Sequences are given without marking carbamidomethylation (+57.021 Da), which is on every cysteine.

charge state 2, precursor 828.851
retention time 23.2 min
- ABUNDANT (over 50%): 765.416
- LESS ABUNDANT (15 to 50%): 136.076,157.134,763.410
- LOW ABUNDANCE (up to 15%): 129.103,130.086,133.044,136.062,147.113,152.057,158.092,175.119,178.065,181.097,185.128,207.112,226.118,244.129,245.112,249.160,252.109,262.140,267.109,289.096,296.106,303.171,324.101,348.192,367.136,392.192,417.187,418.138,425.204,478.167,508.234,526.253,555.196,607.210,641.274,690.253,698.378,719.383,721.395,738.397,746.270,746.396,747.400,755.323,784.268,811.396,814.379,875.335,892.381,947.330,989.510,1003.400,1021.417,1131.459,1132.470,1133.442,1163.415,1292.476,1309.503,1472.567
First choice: ALYCQEHNDTYDK, 0.99
Theoretical neutral mass: 1655.6886 Da
Share of listed intensity explained: 44%
Backbone bonds with an ion: 10 of 12
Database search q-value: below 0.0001
Taxon: Proteus mirabilis
Neutral mass: 1655.687 Da
Stretches of unproven order: A1-L2, C4-Q5
Explained peaks:
| m/z | ion |
|---|---|
| 129.10 | y1-H2O |
| 130.09 | y1-NH3 |
| 133.04 | Imm-C(cam) |
| 136.08 | Imm-Y |
| 147.11 | y1 |
| 157.13 | a2 |
| 185.13 | b2 |
| 244.13 | y2-H2O |
| 245.11 | y2-NH3 |
| 262.14 | y2 |
| 348.19 | b3 |
| 367.14 | int. HND |
| 418.14 | int. CQE |
| 425.20 | y3 |
| 508.23 | y4-H2O |
| 526.25 | y4 |
| 555.20 | int. CQEH |
| 641.27 | y5 |
| 755.32 | y6 |
| 892.38 | y7 |
| 1003.40 | y8-H2O |
| 1021.42 | y8 |
| 1131.46 | b9 |
| 1132.47 | y9-NH3 |
| 1292.48 | y10-NH3 |
| 1309.50 | y10 |
| 1472.57 | y11 |

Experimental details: Organisms in this study: Candida albicans and Proteus mirabilis HI4320. Sample details: strain: HI4320; medium: KBM cell culture medium; treatment: none (unconditioned medium); time: 5 h. Digestion of the proteins employed trypsin. The instrument in this experiment was Q Exactive HF.